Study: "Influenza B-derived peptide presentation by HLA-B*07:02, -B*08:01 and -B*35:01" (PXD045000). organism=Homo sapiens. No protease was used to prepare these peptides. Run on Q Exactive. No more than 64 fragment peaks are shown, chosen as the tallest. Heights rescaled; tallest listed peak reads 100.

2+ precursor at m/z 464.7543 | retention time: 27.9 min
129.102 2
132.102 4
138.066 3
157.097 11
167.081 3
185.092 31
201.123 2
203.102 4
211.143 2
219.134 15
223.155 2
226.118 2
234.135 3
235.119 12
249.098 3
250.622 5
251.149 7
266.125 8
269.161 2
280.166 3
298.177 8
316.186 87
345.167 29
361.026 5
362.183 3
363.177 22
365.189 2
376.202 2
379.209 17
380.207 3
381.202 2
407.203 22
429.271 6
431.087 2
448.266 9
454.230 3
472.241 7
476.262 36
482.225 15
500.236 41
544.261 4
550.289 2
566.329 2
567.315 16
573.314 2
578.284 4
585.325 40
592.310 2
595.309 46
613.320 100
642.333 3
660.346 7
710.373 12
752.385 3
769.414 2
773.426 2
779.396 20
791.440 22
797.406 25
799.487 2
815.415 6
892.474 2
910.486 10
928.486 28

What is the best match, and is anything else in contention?
1. HPQHLPSL (0.99)

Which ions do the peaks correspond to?
132.10 y1, 157.10 internal PS-CO, 167.08 internal PS-H2O, 185.09 internal PS, 201.12 y2-H2O, 211.14 internal LP, 219.13 y2, 223.16 internal HL-CO, 226.12 internal PQ, 235.12 b2, 250.62 b4++, 251.15 internal HL, 266.13 internal QH, 298.18 y3-H2O, 316.19 y3, 345.17 b3-H2O, 363.18 b3, 379.21 internal QHL, 429.27 y4, 472.24 a4, 476.26 internal PQHL, 482.23 b4-H2O, 500.24 b4, 566.33 y5, 573.31 internal PQHLP, 585.33 a5, 595.31 b5-H2O, 613.32 b5, 660.35 internal PQHLPS, 710.37 b6, 769.41 a7, 773.43 y7-H2O, 779.40 b7-H2O, 791.44 y7, 797.41 b7

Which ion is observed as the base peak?
That's b5 at m/z 613.320, in other words the first 5 residues (HPQHL), charge 1+.

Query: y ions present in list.
y1, y2, y3, y4, y5 and y7.